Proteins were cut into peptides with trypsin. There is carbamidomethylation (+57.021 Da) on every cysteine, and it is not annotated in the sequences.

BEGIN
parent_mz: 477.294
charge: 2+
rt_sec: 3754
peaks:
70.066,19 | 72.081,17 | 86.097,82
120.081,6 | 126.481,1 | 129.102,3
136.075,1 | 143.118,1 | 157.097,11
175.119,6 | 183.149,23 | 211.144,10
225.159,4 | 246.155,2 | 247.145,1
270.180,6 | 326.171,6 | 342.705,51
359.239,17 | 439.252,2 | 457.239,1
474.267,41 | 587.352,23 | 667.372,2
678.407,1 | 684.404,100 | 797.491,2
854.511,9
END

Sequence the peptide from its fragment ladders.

A neutral mass of 952.573 Da follows from the precursor at m/z 477.294 with charge 2+.

y ladder, starting at 19.018 for water plus a proton, read from the C-terminus:
y1 175.119: +156.101 = R
y2 246.155: +71.036 = A
y3 359.239: +113.084 = L/I
y4 474.267: +115.028 = D
y5 587.352: +113.085 = L/I
y6 684.404: +97.052 = P
y7 797.491: +113.087 = L/I
y8 854.511: +57.020 = G
Delta (MH+ - last y): 99.07 = V

b fragments, read from the N-terminus, starting with one proton (1.007):
b 157.097: +156.090 = a gap that could be R, or G + V
b 270.180: +113.083 = L/I

Match: VGLPIDIAR, calculated mass 952.571 Da. The steps do not tell L from I, so the letters chosen there are not shown by the ladders.

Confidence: 0.99
Peak labels: y1 at 175.12, y2 at 246.16, y3 at 359.24, y4 at 474.27, y5 at 587.35, y6 at 684.40, y6(2+) at 342.71, y7 at 797.49, y8 at 854.51, b2 at 157.10, b3 at 270.18, y4-17 at 457.24, y6-17 at 667.37, a2 at 129.10, int. LP-28 at 183.15, int. LP at 211.14, int. PID at 326.17, int. LPID at 439.25, immonium P at 70.07, immonium V at 72.08, immonium L/I at 86.10